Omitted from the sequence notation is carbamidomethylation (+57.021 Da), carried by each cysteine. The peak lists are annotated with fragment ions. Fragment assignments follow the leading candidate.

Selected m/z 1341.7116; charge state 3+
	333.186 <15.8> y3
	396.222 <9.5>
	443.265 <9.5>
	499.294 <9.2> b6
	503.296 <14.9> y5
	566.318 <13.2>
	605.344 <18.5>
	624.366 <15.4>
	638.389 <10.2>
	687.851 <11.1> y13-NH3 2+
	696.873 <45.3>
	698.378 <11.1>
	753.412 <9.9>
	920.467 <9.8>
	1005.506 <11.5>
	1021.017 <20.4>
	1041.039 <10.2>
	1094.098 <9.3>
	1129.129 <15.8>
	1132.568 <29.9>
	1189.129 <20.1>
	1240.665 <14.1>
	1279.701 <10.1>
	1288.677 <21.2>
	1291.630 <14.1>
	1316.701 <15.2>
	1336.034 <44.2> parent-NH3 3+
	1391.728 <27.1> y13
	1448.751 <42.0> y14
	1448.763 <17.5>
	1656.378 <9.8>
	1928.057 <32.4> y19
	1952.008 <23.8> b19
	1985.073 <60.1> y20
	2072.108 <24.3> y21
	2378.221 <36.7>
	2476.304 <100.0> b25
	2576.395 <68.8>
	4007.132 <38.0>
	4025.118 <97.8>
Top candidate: VTLGAGNTDPVYTYTLTALSGPALVVGPQTSNLFTGLSAR
Reliability: 60%
Precursor neutral mass: 4022.113 Da

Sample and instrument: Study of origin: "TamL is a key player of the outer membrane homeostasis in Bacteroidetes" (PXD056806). Taxon: Flavobacterium johnsoniae. Recorded for this sample: medium: CYE medium. Enzyme: trypsin. Acquisition instrument: timsTOF Pro.